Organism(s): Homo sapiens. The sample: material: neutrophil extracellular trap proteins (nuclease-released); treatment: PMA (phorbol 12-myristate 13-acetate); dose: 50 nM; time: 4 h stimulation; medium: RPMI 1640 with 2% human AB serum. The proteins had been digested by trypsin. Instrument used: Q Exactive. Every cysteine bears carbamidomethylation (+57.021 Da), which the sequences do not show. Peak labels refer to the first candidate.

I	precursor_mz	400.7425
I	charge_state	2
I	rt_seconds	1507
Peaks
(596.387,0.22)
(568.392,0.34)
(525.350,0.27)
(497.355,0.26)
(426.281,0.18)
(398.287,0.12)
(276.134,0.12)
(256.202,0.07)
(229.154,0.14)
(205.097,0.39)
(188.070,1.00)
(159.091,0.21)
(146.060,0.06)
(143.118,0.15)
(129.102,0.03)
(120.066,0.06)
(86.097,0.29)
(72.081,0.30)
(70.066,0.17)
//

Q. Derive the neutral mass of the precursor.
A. The expression (m/z − 1.00728) × 2 evaluates to 799.470 Da.

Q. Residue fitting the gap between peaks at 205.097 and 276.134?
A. The observed gap, 71.037, agrees with the residue mass of alanine (A), 71.037.

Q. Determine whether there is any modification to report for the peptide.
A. No, there is none to report.

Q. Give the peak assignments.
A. 205.097 (y1 +W) | 276.134 (y2 +A) | 426.281 (b4) | 525.350 (b5 +V) | 596.387 (b6 +A) | 398.287 (a4) | 497.355 (a5) | 568.392 (a6) | 72.081 (V immonium) | 86.097 (L/I immonium) | 159.091 (W immonium)

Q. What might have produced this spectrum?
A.
1) RVGIVAW - 0.95

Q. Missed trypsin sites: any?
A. The number of missed sites is 1: after R1.

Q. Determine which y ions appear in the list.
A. y1 and y2.

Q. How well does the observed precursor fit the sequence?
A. The calculated value is m/z 400.7425, and the resulting error is 0.0 ppm.

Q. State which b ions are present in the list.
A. b4, b5 and b6.